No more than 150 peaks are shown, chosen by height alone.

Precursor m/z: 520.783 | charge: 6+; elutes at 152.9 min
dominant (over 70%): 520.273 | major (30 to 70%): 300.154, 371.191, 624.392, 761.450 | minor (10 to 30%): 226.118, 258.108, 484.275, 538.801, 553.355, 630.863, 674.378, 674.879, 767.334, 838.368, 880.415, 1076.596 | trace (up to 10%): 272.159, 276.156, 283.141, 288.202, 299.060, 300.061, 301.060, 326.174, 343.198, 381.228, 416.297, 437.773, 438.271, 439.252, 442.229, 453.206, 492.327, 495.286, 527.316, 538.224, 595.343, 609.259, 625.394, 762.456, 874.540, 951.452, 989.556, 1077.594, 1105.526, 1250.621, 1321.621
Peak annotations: 288.20 y2 | 416.30 y3 | 553.36 y4 | 624.39 y5 | 761.45 y6 | 381.23 y6(2+) | 874.54 y7 | 437.77 y7(2+) | 989.56 y8 | 495.29 y8(2+) | 1076.60 y9 | 538.80 y9(2+) | 595.34 y10(2+) | 630.86 y11(2+) | 674.38 y12(2+) | 300.15 b3 | 371.19 b4 | 484.28 b5 | 1321.62 b14 | 272.16 a3 | 343.20 a4 | 226.12 internal PGA | 258.11 internal ADA | 453.21 internal SDLH | 438.27 y7(2+)+i | 625.39 y5+i | 674.88 y12(2+)+i | 762.46 y6+i | 1077.59 y9+i
First choice: IADALASAAGHLDDLPGALSALSDLHAHKLR
Estimated confidence: very high
Formula: C136H223N41O43
Calculated mass: 3118.6523 Da
Intensity explained: 64%
Bond coverage: 15 of 30
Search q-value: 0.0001
Order not shown by the fragments: I1-D3, A6-D14, L15-L19, L30-R31

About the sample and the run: The digest was prepared with trypsin. Analysis was carried out on Q Exactive Plus.